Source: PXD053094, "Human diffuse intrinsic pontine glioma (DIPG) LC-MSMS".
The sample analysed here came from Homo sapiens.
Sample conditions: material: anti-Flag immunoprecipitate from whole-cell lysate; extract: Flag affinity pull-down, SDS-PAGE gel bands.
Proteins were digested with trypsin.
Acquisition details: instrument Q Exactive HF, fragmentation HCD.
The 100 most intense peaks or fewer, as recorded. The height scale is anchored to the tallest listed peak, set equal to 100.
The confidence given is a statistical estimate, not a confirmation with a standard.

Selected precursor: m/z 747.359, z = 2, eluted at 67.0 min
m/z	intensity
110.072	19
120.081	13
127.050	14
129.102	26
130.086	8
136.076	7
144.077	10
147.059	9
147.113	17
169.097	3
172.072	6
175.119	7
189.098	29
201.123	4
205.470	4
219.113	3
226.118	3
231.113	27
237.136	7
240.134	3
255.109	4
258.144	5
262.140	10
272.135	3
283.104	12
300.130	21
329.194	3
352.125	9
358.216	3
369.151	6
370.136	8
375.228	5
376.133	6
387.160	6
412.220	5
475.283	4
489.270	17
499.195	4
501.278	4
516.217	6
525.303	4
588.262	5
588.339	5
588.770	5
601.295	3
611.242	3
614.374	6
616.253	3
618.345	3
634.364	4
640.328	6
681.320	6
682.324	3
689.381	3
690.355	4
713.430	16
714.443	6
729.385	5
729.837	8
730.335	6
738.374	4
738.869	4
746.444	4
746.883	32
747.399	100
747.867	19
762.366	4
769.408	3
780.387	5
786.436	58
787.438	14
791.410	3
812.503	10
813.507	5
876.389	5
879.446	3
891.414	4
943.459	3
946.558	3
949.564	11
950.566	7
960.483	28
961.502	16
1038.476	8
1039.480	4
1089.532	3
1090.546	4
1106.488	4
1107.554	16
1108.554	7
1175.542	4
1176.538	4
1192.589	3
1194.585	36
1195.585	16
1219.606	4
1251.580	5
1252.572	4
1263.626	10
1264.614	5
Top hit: (cam)-NQSFC(pam)PTVNLDK
Posterior probability: 0.85
Also possible: none of these (prob. 0.15)
Mods: carbamidomethylation on the N-terminus and propionamide on C5; Bond coverage: 11 of 11; Protein match: Large ribosomal subunit protein uL15 (RPL27A, P46776); Residues: 66-77; Protein's organism: Homo sapiens; Measured neutral mass: 1492.703 Da
Annotation: 120.08: Imm-F | 129.10: y1-H2O | 130.09: y1-NH3 | 144.08: a1 | 147.11: y1 | 172.07: b1 | 201.12: int(TV) | 262.14: y2 | 272.14: a2 | 283.10: b2-NH3 | 300.13: b2 | 369.15: b3-H2O | 370.14: b3-NH3 | 375.23: y3 | 387.16: b3 | 412.22: int(PTVN) | 489.27: y4 | 516.22: b4-H2O | 525.30: int(PTVNL) | 588.34: y5 | 640.33: int(PTVNLD) | 689.38: y6 | 769.41: y7-NH3 | 786.44: y7 | 787.44: y7 iso1 | 943.46: y8-NH3 | 960.48: y8 | 1089.53: y9-H2O | 1107.55: y9 | 1108.55: y9 iso1 | 1194.59: y10 | 1195.59: y10 iso1